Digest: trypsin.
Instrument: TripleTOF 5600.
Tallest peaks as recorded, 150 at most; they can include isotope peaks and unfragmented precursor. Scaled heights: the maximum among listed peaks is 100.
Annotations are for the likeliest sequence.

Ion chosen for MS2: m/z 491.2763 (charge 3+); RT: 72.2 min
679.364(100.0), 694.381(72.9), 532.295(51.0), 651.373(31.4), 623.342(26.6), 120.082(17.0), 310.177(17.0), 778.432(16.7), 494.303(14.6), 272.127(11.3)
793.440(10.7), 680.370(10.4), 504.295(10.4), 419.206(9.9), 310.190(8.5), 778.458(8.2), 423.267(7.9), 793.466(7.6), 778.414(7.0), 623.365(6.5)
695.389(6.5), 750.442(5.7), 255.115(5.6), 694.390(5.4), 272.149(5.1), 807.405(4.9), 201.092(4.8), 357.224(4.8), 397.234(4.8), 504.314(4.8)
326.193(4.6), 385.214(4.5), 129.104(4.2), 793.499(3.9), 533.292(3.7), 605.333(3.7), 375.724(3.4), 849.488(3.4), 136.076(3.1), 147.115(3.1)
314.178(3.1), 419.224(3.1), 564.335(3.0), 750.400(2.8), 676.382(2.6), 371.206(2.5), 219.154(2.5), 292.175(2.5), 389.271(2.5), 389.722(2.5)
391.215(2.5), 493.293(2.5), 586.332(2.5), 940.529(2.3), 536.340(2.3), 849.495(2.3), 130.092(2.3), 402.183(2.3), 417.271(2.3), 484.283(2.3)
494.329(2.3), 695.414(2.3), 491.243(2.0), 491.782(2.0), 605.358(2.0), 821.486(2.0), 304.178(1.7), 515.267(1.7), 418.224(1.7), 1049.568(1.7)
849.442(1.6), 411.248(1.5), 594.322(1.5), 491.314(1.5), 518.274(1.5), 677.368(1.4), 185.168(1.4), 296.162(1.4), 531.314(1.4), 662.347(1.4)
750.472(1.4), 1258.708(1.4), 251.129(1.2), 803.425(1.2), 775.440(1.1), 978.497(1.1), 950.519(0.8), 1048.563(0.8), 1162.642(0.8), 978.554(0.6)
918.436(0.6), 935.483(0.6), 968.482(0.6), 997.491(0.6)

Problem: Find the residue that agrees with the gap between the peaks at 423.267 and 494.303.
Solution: The distance between the peaks is 71.036, which fits the residue mass of alanine (A), 71.037.

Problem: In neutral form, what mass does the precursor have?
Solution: That works out to 1470.807 Da: (m/z − 1.00728) × 3.

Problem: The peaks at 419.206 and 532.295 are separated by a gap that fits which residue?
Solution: Peak-to-peak difference 113.089; matches leucine or isoleucine (L/I), residue mass 113.084.

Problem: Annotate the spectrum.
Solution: 147.115 y1, 310.177 y2, 423.267 y3, 494.303 y4, 623.342 y5, 694.381 y6, 793.440 y7, 397.234 y7++, 940.529 y8, 419.206 b3, 532.295 b4, 679.364 b5, 778.432 b6, 389.722 b6++, 978.497 b8, 1049.568 b9, 1162.642 b10, 129.104 y1-H2O, 605.333 y5-H2O, 676.382 y6-H2O, 677.368 y6-NH3, 775.440 y7-H2O, 255.115 b2-NH3, 402.183 b3-NH3, 515.267 b4-NH3, 662.347 b5-NH3, 391.215 a3, 504.295 a4, 651.373 a5, 750.442 a6, 950.519 a8, 272.127 int(AEA), 304.178 int(RF), 385.214 int(AEAI), 564.335 int(RFLF), 120.082 F immonium, 136.076 Y immonium, 680.370 b5 iso1, 695.389 y6 iso1

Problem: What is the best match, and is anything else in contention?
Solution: DRFLFVAEAIYK
Confidence in the match: 99%

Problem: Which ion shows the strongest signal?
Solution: You are looking at b5 at m/z 679.364, which corresponds to the first 5 residues (DRFLF), charge 1+.

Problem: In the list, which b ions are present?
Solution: b3, b4, b5, b6, b8, b9 and b10.

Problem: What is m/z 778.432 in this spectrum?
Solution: m/z 778.432, ion b6, the first 6 residues (DRFLFV), charge 1+.

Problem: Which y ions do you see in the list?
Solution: y1, y2, y3, y4, y5, y6, y7 and y8.